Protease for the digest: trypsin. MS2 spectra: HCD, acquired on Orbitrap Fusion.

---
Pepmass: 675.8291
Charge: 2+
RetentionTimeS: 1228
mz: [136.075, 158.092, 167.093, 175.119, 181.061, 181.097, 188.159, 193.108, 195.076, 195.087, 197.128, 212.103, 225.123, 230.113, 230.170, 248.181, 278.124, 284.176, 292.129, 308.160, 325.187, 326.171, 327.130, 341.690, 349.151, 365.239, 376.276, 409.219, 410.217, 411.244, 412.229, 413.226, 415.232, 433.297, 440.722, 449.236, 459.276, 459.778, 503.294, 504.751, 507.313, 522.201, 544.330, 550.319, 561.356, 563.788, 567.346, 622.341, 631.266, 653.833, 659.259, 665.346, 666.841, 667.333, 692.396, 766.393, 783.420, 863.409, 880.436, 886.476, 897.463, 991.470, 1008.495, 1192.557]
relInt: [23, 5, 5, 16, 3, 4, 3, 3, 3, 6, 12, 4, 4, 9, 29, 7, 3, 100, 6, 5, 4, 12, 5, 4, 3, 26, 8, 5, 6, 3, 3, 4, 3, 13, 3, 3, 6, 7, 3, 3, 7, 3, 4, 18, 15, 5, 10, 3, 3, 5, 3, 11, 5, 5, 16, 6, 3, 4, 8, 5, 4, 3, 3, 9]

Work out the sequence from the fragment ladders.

Precursor record: m/z 675.8291 | charge 2+ | neutral mass 1349.644 Da.

y series, reading in from the C-terminus, initial value water plus a proton (19.018):
y1 376.276: +357.258 = K(+229.16)
y2 433.297: +57.021 = G
y3 561.356: +128.059 = Q
y4 692.396: +131.040 = M
y6 886.476: +194.080 = a gap that fits G + H (order open)
Taking the last y ion from MH+ leaves 464.17 = an unassigned stretch

b series read N-terminus first; origin at a proton (1.007):
b 522.201: +521.194 = an unassigned stretch
b 659.259: +137.058 = H

Joining the ladders at b 522.201 and y 886.476: 57.02 = G

What the steps support is {464.17}GHMQGK(+229.16); they leave the rest open.

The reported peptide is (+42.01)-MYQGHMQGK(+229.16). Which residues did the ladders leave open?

464.17: (+42.01)-MYQ, 464.173 by calculation
The whole peptide comes to 1349.642 Da, against 1349.644 measured.

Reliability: almost certain
Fragment assignments:
ion	m/z
cleaved tag	230.17
imm. Y	136.08
y4	692.40
y3	561.36
y2	433.30
y1	376.28
y6	886.48
y3-NH3	544.33
y5 2+	415.23
a5	631.27
b5	659.26
b4	522.20